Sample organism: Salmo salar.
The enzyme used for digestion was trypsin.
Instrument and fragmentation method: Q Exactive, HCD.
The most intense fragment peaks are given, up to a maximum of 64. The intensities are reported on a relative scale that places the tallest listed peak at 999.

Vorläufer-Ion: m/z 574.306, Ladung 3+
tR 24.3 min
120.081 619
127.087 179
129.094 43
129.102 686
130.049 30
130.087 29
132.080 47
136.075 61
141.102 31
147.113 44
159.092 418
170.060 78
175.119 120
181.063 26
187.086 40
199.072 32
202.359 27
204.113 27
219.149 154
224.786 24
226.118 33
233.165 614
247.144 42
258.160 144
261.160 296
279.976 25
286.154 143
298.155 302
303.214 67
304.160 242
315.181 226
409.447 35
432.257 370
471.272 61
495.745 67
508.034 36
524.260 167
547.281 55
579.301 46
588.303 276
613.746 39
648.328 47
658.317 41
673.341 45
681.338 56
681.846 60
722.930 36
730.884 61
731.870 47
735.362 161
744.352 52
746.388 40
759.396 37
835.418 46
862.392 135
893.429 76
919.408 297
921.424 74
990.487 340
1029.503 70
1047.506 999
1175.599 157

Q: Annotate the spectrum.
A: [(147.11, "y1"), (303.21, "y2"), (432.26, "y3"), (547.28, "y4"), (648.33, "y5"), (735.36, "y6"), (893.43, "y8"), (990.49, "y9"), (495.75, "y9^2"), (1047.51, "y10"), (524.26, "y10^2"), (1175.60, "y11"), (588.30, "y11^2"), (681.34, "y12^2"), (730.88, "y13^2"), (261.16, "b2"), (129.10, "y1-18"), (130.09, "y1-17"), (1029.50, "y10-18"), (579.30, "b11-17^2"), (233.17, "a2"), (219.15, "int FV-28"), (247.14, "int FV"), (258.16, "int VW-28"), (286.15, "int VW"), (315.18, "int WK"), (471.27, "int VWKG"), (120.08, "immonium F"), (159.09, "immonium W"), (681.85, "y12^2 M+1")]

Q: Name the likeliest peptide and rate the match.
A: IFVWKGPSASTDERK
Confidence: confident
Other possibilities: nothing close

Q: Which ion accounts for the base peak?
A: The ion y10 accounts for m/z 1047.506: the last 10 residues (GPSASTDERK), charge 1+.

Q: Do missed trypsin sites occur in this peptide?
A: It contains 2, located after K5 and R14.